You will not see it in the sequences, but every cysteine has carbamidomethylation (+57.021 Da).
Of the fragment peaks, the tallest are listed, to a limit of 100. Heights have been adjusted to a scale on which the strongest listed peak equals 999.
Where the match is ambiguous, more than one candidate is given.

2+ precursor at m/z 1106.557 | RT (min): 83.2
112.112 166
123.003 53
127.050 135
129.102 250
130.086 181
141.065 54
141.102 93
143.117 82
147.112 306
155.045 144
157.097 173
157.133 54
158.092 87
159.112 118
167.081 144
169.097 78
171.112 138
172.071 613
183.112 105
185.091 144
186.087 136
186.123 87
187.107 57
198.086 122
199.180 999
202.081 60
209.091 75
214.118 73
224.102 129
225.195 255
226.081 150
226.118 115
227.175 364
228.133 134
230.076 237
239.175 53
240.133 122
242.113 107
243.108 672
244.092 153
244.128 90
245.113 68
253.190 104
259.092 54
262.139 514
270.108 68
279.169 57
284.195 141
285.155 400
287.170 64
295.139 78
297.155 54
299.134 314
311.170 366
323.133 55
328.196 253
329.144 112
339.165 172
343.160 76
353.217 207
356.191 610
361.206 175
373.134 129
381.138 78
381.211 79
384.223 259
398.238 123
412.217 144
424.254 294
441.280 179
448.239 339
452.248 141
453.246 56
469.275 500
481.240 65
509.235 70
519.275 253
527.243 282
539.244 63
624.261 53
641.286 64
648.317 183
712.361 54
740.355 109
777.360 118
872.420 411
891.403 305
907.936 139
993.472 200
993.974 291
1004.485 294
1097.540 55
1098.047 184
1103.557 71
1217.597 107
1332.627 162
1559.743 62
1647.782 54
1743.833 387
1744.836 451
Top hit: IIGNAPSGGIDNVLNEEASVDK, almost certain
Mods: none | Elemental formula: C93H154N26O36 | Calculated mass: 2211.1019 Da | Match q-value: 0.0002 | Order not fixed by the main ion series: P6-S7, G8-I10
Assigned peaks: [(147.112, "y1"), (262.139, "y2"), (361.206, "y3"), (448.239, "y4"), (519.275, "y5"), (648.317, "y6"), (777.360, "y7"), (891.403, "y8"), (1004.485, "y9"), (1103.557, "y10"), (1217.597, "y11"), (1332.627, "y12"), (1559.743, "y15"), (1743.833, "y17"), (872.420, "y17++"), (907.936, "y18++"), (993.472, "y20++"), (227.175, "b2"), (284.195, "b3"), (398.238, "b4"), (469.275, "b5"), (129.102, "y1-H2O"), (130.086, "y1-NH3"), (244.128, "y2-H2O"), (245.113, "y2-NH3"), (381.211, "b4-NH3"), (452.248, "b5-NH3"), (199.180, "a2"), (441.280, "a5"), (1097.540, "prec-H2O++"), (1098.047, "prec-NH3++"), (202.081, "int(SGG)"), (224.102, "int(PSG-H2O)"), (228.133, "int(GGI)"), (242.113, "int(PSG)"), (243.108, "int(GNA)"), (285.155, "int(IGN)"), (299.134, "int(PSGG)"), (329.144, "int(DNV)"), (343.160, "int(IDN)"), (356.191, "int(IGNA)"), (373.134, "int(NEE)"), (412.217, "int(PSGGI)"), (527.243, "int(PSGGID)"), (993.974, "y20++ M+1"), (1744.836, "y17 M+1")]

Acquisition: Biological source: Brugia malayi. The sample: material: microfilariae; time: microfilariae; treatment: PNGase F deglycosylation in 18O water; extract: total tryptic peptides (no enrichment). Protease used: trypsin. Fragmentation by HCD; spectra measured on Q Exactive.